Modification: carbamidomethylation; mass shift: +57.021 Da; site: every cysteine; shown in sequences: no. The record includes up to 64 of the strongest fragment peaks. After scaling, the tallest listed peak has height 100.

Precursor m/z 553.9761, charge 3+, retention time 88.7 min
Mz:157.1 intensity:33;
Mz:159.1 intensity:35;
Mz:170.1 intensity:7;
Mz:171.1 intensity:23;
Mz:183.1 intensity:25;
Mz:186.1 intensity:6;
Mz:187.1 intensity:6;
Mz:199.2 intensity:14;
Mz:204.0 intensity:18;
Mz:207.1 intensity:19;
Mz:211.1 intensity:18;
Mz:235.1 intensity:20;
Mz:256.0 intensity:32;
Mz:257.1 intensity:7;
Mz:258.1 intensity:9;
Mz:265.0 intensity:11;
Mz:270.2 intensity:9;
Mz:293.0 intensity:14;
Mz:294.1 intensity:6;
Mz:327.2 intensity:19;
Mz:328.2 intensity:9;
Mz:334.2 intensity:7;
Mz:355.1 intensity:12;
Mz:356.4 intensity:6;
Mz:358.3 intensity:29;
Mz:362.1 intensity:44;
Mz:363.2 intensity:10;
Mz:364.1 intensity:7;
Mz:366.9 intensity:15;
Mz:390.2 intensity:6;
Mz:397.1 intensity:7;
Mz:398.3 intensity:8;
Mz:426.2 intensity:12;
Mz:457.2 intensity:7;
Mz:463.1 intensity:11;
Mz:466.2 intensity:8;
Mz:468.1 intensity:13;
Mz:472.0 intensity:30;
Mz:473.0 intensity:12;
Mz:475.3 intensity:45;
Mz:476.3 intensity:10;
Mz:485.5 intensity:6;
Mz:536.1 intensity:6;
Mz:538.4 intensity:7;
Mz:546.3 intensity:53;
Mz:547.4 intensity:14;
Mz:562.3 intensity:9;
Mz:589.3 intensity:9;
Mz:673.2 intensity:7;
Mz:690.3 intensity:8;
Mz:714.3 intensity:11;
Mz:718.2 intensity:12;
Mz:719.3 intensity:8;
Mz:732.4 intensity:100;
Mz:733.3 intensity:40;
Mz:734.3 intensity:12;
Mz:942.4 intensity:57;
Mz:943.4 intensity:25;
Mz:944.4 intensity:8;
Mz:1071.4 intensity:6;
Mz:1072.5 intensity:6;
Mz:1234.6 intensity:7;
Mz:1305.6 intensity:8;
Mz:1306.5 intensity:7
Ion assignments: 157.1 = b2, 159.1 = imm(W), 186.1 = y2-18, 187.1 = y2-17, 204.0 = y2, 256.0 = b3, 327.2 = a4, 355.1 = b4, 362.1 = y4, 363.2 = y4 13C, 366.9 = y7(2+), 426.2 = b5, 457.2 = y5-18, 472.0 = y9(2+), 475.3 = y5, 476.3 = y5 13C, 546.3 = y6, 547.4 = y6 13C, 589.3 = b6, 690.3 = a7, 714.3 = y7-18, 718.2 = b7, 732.4 = y7, 733.3 = y7 13C, 942.4 = y9, 943.4 = y9 13C, 1071.4 = y10, 1234.6 = y11, 1305.6 = y12, 1306.5 = y12 13C
Interpretation: GVVVAYEPIWAIGTGK, very strong, 99%
Explained intensity: 65% | Bond coverage: 11 of 15 | Protein match: Triosephosphate isomerase (tpiA, D6GSK7) | Residues: 160-175 | Protein's organism: Filifactor alocis | Precursor neutral mass: 1658.906 Da

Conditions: Sample source (organism): Filifactor alocis. Sample conditions: material: cells; medium: fastidious anaerobe agar; time: 3 days; extract: tryptic digest (PreOmics iST). Digestion: trypsin. Tandem mass spectra were obtained on Orbitrap Fusion by means of HCD fragmentation. Expect fragment mass errors of up to 0.5 m/z.